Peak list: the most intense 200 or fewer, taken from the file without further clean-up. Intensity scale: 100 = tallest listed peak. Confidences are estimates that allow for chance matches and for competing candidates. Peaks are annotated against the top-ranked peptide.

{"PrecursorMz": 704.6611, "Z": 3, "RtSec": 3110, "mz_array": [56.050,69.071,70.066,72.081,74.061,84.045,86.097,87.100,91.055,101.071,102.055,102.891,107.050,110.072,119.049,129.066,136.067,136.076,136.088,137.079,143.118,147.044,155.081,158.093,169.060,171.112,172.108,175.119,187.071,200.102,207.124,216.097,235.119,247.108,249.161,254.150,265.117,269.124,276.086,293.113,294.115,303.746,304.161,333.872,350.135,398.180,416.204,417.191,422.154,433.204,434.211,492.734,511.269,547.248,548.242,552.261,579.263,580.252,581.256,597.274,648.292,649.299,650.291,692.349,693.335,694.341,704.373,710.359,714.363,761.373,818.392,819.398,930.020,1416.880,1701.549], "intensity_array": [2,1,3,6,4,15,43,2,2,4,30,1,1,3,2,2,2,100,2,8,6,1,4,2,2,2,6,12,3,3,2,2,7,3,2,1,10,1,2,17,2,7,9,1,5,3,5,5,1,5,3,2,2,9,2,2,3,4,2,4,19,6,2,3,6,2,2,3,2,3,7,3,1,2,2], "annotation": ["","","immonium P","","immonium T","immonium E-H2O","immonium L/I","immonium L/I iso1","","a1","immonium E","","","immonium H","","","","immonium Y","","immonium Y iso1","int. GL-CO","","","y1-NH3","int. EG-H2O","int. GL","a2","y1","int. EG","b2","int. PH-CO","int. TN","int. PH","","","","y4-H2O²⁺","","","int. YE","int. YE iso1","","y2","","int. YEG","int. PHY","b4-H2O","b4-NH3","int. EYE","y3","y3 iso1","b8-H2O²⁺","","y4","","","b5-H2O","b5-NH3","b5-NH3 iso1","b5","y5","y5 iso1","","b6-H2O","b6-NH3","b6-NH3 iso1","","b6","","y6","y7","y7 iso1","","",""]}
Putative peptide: QAPHYIYEYEGLTNEER
P(correct): 0.99
Theoretical neutral mass: 2110.9596 Da; Error: +0.9 ppm; Share of listed intensity explained: 87%; Backbone bonds with an ion: 10 of 16; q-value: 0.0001; Taxon: Fructobacillus tropaeoli; Precursor neutral mass: 2110.961 Da

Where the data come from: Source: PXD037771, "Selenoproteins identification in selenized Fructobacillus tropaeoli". Species: Fructobacillus tropaeoli. Recorded for this sample: strain: CRL 2034; material: cell-free extract; medium: MRSf; time: 24 h growth; extract: size-exclusion chromatography selenium peak fraction, trypsin digest. The proteins were cleaved with trypsin. The fragmentation method was HCD, and the measurements were made on Q Exactive HF.